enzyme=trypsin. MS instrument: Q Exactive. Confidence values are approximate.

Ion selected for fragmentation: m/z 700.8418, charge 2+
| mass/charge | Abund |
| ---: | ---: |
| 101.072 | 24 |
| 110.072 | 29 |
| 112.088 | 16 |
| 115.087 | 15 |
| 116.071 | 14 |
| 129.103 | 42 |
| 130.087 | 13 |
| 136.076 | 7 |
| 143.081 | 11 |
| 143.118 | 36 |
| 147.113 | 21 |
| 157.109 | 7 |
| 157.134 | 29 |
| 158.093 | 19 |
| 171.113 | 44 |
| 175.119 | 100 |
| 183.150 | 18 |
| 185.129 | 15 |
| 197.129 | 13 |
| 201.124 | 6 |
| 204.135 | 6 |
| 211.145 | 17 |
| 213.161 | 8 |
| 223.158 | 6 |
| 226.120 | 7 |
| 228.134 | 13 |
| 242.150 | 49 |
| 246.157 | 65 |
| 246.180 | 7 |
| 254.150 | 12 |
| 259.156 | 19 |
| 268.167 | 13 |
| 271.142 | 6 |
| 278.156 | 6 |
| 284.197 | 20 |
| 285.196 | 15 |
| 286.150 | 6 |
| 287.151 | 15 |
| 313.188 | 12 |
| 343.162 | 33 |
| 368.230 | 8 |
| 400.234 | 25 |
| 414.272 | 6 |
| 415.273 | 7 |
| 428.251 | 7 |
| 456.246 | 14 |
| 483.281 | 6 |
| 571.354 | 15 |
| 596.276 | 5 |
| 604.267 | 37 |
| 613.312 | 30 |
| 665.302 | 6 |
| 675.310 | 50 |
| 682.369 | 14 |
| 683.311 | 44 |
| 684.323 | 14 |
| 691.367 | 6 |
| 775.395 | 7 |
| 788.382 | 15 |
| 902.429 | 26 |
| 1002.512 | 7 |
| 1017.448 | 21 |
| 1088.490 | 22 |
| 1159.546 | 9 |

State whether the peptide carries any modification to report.
Modifications to report: none.

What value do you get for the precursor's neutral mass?
1399.669 Da, i.e. (m/z − 1.00728) × 2.

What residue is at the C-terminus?
R, that is, arginine.

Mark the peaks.
imm(R-17) 112.088 | int AA-28 115.087 | int AA 143.081 | a2 143.118 | y1-18 157.109 | int IA-28 157.134 | y1-17 158.093 | b2 171.113 | y1 175.119 | int IA 185.129 | int NL 228.134 | b3 242.150 | y2 246.157 | b4 313.188 | int DNL 343.162 | b7-17 596.276 | y6 604.267 | y7 675.310 | y8 788.382 | y9 902.429 | y10 1017.448 | y11 1088.490 | y12 1159.546

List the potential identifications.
{"GIAAADNLAGGEDAR": "near certain, 99%"}

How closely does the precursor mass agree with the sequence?
Theory gives m/z 700.8419; the error is then -0.1 ppm.

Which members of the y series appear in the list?
y1, y2, y6, y7, y8, y9, y10, y11 and y12.